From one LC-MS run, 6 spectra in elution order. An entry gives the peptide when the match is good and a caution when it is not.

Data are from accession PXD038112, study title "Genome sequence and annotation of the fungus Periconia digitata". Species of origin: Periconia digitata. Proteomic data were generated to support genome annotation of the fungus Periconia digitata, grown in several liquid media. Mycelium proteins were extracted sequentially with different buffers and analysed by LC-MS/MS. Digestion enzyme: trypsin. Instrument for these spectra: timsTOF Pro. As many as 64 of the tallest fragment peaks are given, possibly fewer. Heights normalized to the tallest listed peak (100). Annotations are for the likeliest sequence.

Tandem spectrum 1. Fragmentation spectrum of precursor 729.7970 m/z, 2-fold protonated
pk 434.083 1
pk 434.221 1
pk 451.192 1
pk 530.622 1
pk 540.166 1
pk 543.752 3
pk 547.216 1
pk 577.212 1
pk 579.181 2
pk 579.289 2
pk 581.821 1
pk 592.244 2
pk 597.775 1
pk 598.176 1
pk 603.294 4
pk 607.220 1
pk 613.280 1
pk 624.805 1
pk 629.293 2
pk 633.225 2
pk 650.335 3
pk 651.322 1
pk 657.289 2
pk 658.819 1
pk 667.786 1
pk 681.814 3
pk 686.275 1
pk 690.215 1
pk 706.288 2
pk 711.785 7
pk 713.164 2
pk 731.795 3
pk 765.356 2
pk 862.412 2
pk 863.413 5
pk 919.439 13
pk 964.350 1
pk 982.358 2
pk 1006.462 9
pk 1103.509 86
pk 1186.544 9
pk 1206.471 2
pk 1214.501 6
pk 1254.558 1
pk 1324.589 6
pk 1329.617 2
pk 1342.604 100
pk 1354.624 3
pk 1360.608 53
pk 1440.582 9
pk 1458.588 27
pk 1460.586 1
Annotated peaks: y5 = 579.289, y6 = 650.335, y7 = 765.356, y8 = 862.412, y9 = 919.439, y10 = 1006.462, y11 = 1103.509, y13^2 = 686.275, b5 = 540.166, y11-NH3^2 = 543.752, y12-H3PO4 = 1186.544, b6-H2O = 579.181, b13-H3PO4 = 1214.501, prec = 1458.588
Match: SST[Phospho]PSGPDATTTEK [low] or SS[Phospho]TPSGPDATTTEK [very low] or S[Phospho]STPSGPDATTTEK [very low]
Too few site-determining ions to place the modification firmly.
Protein's organism: Periconia digitata | Precursor neutral mass: 1457.579 Da

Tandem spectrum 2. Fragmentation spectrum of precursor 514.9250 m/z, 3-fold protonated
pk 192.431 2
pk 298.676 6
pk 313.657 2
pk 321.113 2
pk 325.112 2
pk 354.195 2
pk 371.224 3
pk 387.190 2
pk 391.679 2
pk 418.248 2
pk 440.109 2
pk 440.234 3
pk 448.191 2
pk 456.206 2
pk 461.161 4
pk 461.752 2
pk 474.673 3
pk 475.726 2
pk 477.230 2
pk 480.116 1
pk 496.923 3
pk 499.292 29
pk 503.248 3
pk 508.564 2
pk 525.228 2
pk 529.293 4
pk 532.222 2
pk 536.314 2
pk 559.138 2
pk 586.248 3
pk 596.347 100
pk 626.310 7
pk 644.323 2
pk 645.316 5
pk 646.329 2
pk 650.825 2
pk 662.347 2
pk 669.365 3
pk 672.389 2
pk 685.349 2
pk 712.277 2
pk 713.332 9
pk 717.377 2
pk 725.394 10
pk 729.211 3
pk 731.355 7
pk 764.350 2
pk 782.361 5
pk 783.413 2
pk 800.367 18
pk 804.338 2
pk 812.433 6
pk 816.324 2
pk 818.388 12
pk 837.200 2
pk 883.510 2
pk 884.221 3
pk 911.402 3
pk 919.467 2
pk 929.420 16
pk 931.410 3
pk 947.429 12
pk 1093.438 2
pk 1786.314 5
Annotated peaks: y4 = 499.292, y5 = 596.347, y5^2 = 298.676, y6 = 725.394, y7 = 812.433, b3 = 371.224, b5 = 529.293, b6 = 644.323, b7 = 731.355, b8 = 818.388, b9 = 947.429, y6-H2O^2 = 354.195, b6-H2O = 626.310, b6-H2O^2 = 313.657, b8-H2O = 800.367, b9-H2O = 929.420
Match: KEIASDSSEPPNLR [high]
Monoisotopic mass: 1541.7686 Da | Precursor mass error: -10.0 ppm | Cleavages seen: 7 of 13 | Protein's organism: Periconia digitata | Precursor neutral mass: 1541.753 Da

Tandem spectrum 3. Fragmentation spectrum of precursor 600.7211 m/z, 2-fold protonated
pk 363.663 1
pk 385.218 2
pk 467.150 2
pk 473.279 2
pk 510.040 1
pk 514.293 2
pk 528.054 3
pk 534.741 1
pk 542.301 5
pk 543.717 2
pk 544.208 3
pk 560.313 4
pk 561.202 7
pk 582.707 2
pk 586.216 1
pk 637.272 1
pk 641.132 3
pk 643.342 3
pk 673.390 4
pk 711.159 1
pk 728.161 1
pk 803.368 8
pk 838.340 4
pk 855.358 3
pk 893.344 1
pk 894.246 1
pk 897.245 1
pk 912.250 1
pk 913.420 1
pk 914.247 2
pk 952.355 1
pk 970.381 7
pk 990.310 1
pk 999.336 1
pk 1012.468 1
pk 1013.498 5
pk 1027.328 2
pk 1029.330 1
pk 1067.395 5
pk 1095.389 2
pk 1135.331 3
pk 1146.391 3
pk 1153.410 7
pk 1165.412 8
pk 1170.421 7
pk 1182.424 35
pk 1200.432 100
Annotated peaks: y4 = 473.279, y5 = 560.313, y6 = 673.390, y7 = 855.358, y8 = 970.381, b5 = 641.132, b6 = 728.161, y3-NH3 = 385.218, y5-H2O = 542.301, y7-NH3 = 838.340, y8-H2O = 952.355, y9-H2O = 1067.395, b4-H2O = 510.040, prec = 1200.432
Match: DDDELSANIR + an iron(III) ion in place of three protons (+52.911 Da) (site open) [fairly high]
Protein's organism: Periconia digitata | Precursor neutral mass: 1199.428 Da

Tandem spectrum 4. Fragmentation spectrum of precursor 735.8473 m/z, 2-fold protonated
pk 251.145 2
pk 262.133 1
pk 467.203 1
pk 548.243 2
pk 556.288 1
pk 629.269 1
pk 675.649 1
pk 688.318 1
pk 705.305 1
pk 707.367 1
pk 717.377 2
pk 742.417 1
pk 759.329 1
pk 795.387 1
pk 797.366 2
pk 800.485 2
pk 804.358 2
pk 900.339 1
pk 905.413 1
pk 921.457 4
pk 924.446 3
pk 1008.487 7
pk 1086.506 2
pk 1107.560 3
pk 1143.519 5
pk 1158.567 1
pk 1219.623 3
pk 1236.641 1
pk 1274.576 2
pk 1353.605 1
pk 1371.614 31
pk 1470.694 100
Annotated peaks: y2 = 262.133, y6 = 795.387, y8 = 1086.506, y9 = 1143.519, y10 = 1274.576, y11 = 1371.614, b5 = 548.243, b7 = 804.358, y7-H2O = 905.413, y10-NH3^2 = 629.269, y11-H2O = 1353.605
Match: VPMGYQQEYIDK [high]
Monoisotopic mass: 1469.6861 Da | Precursor mass error: -4.1 ppm | Cleavages seen: 8 of 11 | Protein's organism: Periconia digitata | Precursor neutral mass: 1469.680 Da

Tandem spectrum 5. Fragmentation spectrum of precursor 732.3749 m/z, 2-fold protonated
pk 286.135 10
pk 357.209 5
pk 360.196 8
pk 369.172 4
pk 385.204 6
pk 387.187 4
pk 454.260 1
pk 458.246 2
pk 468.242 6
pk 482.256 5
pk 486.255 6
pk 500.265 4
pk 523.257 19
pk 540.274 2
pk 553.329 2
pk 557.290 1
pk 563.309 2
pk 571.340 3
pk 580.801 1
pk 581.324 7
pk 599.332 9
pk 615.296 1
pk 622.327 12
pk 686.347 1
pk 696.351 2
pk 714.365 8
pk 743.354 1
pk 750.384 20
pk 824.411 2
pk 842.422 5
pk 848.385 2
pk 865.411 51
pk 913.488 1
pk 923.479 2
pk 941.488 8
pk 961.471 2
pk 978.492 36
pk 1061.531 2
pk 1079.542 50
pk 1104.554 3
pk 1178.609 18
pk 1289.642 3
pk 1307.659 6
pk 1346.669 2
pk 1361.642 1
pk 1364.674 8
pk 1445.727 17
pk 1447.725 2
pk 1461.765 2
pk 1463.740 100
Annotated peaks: y4 = 360.196, y5 = 523.257, y6 = 622.327, y7 = 750.384, y8 = 865.411, y9 = 978.492, y10 = 1079.542, y10^2 = 540.274, y11 = 1178.609, y12 = 1307.659, y13 = 1364.674, b3 = 286.135, b4 = 385.204, b5 = 486.255, b6 = 599.332, b7 = 714.365, b8 = 842.422, b9 = 941.488, b10 = 1104.554, b13 = 1289.642, y8-NH3 = 848.385, y9-NH3 = 961.471, y10-H2O = 1061.531, y11-H2O^2 = 580.801, y13-H2O = 1346.669, b5-H2O = 468.242, b6-H2O = 581.324, b7-H2O = 696.351, b8-H2O = 824.411, b9-H2O = 923.479, a4 = 357.209, a6 = 571.340, a9 = 913.488, prec = 1463.740, internal GEVT = 387.187
Match: VGEVTLDQVYGGAR [high]
Monoisotopic mass: 1462.7416 Da | Precursor mass error: -4.3 ppm | Cleavages seen: 11 of 13 | Protein's organism: Periconia digitata | Precursor neutral mass: 1462.735 Da

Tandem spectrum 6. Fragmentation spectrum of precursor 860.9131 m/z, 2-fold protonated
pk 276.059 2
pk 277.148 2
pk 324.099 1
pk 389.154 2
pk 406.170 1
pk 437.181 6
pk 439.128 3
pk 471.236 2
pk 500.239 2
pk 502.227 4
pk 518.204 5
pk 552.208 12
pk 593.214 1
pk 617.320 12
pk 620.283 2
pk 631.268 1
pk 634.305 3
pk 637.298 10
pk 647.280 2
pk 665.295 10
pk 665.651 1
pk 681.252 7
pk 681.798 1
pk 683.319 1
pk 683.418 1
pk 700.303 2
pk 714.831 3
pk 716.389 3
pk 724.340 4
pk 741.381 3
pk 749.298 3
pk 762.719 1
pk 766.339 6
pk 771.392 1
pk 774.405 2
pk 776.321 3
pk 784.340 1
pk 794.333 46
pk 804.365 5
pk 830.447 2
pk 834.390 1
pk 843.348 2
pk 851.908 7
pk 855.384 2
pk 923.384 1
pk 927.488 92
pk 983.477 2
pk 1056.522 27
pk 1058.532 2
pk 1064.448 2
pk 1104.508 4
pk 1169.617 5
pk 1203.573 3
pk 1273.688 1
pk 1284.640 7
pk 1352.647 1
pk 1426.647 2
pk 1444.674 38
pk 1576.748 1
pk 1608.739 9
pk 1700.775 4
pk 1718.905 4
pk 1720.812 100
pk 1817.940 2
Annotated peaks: y5 = 617.320, y6 = 716.389, y7 = 830.447, y8 = 927.488, y9 = 1056.522, y10 = 1169.617, y11 = 1284.640, y12 = 1444.674, y13^2 = 804.365, b3 = 437.181, b4 = 552.208, b5 = 665.295, b6 = 794.333, b9 = 1104.508, b10 = 1203.573, y4-H2O = 500.239, y11-NH3^2 = 634.305, y12-H2O = 1426.647, b5-H2O = 647.280, b6-H2O = 776.321, a5 = 637.298, a6 = 766.339, prec-H2O^2 = 851.908, prec = 1720.812, internal YC[Carbamidomethyl] = 324.099, internal YC[Carbamidomethyl]D = 439.128
Match: IYC[Carbamidomethyl]DLEPNVVDEVR [high]
Monoisotopic mass: 1719.8138 Da | Precursor mass error: -1.2 ppm | Cleavages seen: 10 of 13 | Protein's organism: Periconia digitata | Precursor neutral mass: 1719.812 Da